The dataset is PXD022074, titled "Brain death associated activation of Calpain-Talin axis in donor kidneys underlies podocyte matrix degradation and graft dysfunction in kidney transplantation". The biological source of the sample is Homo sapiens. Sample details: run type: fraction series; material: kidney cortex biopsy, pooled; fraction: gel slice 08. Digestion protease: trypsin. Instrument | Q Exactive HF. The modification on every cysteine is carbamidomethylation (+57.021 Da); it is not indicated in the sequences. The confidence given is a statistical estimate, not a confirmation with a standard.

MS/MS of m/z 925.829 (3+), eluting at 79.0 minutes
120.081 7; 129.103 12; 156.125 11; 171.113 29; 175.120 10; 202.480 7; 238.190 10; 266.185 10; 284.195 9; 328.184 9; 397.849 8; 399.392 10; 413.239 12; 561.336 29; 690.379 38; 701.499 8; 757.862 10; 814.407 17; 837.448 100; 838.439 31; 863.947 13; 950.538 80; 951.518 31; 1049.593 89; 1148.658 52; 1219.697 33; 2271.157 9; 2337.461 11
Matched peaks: 120.081 [imm F], 171.113 [internal AV], 175.120 [y1], 266.185 [b2-18], 284.195 [b2], 328.184 [internal VLD], 413.239 [b3], 561.336 [y5], 690.379 [y6], 814.407 [b14^2], 837.448 [y7], 863.947 [b15^2], 950.538 [y8], 1049.593 [y9], 1148.658 [y10], 1219.697 [y11]
Interpretation: [+42.0106]-IKEDEDDKTVLDLAVVLFETATLR (0.40)